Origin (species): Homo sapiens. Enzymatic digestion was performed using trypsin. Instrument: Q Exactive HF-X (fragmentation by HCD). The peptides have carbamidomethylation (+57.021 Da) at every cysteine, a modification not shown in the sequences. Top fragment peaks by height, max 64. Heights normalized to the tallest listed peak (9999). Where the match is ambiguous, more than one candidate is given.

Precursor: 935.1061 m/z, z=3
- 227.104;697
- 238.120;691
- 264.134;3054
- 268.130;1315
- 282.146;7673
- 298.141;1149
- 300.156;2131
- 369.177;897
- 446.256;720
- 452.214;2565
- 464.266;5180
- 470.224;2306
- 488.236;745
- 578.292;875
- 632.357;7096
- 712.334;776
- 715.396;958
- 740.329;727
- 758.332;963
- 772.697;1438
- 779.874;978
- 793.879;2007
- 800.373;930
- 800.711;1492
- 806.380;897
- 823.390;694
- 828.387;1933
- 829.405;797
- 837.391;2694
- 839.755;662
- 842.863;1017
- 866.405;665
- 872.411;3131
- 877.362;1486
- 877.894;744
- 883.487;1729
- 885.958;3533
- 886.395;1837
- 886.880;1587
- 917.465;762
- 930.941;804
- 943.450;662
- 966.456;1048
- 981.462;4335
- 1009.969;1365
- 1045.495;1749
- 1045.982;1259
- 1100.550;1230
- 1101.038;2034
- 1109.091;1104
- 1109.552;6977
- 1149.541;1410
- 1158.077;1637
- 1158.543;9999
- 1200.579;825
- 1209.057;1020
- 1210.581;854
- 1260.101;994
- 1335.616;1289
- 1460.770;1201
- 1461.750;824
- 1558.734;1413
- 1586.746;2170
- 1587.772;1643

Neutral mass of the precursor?
2802.296 Da, calculated as (m/z − 1.00728) × 3.

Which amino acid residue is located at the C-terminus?
Lysine (K).

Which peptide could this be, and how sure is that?
TSPTTPEASATNSPCTSK(+4.03)PAT(+79.97)PAPSEK(+4.03)
Confidence in the match: 0.99
Could also be: n/a

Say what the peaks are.
int. PE (227.104) | b3-H2O (268.130) | int. PTT-H2O (282.146) | int. PEA (298.141) | int. PTT (300.156) | b4-H2O (369.177) | y4-H2O (446.256) | y4 (464.266) | b5-H2O (470.224) | b5 (488.236) | int. PCTSK(+4.03) (578.292) | y6 (632.357) | y7-H3PO4 (715.396) | y14(2+) (779.874) | y15(2+) (823.390) | y8-H2O (866.405) | b9 (872.411) | y9-H3PO4 (883.487) | y18-H3PO4(2+) (917.465) | y17(2+) (930.941) | b10 (943.450) | y18(2+) (966.456) | y9 (981.462) | y19(2+) (1009.969) | y20(2+) (1045.495) | y22-H3PO4(2+) (1109.552) | y22-H2O(2+) (1149.541) | b12 (1158.543) | y23(2+) (1209.057) | y24-H3PO4(2+) (1210.581) | y14-H3PO4 (1460.770) | y14 (1558.734)

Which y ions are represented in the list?
y4, y6, y9, y14, y15, y17, y18, y19, y20 and y23.

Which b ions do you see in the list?
b5, b9, b10 and b12.